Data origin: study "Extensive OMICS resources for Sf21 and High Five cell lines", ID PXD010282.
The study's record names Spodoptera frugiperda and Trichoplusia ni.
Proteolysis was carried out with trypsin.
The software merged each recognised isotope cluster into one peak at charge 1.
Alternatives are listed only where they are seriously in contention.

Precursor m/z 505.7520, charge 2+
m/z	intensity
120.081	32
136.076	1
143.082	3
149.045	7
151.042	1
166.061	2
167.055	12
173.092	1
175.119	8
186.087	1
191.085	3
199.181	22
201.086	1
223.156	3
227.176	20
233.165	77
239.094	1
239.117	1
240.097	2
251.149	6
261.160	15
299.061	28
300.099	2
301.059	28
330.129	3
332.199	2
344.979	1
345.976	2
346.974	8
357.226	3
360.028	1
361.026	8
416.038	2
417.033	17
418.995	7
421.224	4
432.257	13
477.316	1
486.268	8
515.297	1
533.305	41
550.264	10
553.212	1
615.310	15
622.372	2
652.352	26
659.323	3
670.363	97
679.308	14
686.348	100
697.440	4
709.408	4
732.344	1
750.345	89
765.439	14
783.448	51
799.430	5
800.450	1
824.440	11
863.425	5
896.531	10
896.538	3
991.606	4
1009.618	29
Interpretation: FIAEEVM(ox)R
Certainty: 99%
Chemical formula: C44H71N11O14S; Bond coverage: 6 of 7; Source protein: Prolactin regulatory element-binding protein (LOC113501550, A0A7E5WDP1); Protein positions: 57-64; Neutral mass: 1009.489 Da; Order not fixed by the main ion series: V6-M7
Peak annotations: 120.081 (immonium F), 175.119 (y1), 233.165 (a2), 261.160 (b2), 330.129 (int AEE), 332.199 (b3), 357.226 (y3-CH4SO), 421.224 (y3), 486.268 (y4-CH4SO), 550.264 (y4), 615.310 (y5-CH4SO), 679.308 (y5), 686.348 (y6-CH4SO), 750.345 (y6), 799.430 (y7-CH4SO), 863.425 (y7)